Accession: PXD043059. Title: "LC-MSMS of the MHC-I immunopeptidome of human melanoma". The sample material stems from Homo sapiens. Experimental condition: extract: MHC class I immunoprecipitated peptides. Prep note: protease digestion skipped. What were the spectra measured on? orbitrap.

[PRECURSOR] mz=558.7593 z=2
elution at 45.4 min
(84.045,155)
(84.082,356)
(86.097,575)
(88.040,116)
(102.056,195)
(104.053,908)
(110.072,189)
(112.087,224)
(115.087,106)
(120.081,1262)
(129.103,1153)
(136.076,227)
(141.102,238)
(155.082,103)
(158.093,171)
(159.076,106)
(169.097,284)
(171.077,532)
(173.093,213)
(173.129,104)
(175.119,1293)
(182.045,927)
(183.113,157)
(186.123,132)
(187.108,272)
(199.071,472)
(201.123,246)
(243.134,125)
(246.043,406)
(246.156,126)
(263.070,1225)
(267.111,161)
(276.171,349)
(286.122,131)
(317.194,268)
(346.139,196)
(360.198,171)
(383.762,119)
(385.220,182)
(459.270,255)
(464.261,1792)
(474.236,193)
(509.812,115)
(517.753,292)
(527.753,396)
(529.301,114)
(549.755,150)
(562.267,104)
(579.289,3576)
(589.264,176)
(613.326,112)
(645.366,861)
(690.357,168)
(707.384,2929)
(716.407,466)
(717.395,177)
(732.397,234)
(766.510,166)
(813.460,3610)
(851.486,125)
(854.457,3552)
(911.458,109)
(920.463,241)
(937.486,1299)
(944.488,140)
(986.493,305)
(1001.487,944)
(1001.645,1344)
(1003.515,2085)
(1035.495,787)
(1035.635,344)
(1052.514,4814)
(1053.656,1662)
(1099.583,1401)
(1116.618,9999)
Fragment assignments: 175.119 [y(1)], 246.156 [y(2)], 317.194 [y(3)], 464.261 [y(4)], 579.289 [y(5)], 707.384 [y(6)], 854.457 [y(7)], 1001.487 [y(8)], 263.070 [b(2)], 158.093 [y(1)-NH3], 562.267 [y(5)-NH3], 690.357 [y(6)-NH3], 937.486 [y(8)-CH4SO], 199.071 [b(2)-CH4SO], 346.139 [b(3)-CH4SO], 474.236 [b(4)-CH4SO], 589.264 [b(5)-CH4SO], 88.040 [a(1)], 549.755 [precursor-H2O++], 84.082 [immonium K-NH3], 104.053 [immonium M], 112.087 [immonium R-NH3], 120.081 [immonium F]
Proposed sequence: DM(+15.99)FKDFAAR
ID confidence: 99%
Other contenders: none
Theoretical neutral mass: 1115.5070 Da
Precursor mass error: -2.6 ppm
Cleavages seen: 8 of 8
Source protein: Liprin-beta-1 (PPFIBP1, Q86W92)
Location: 990-998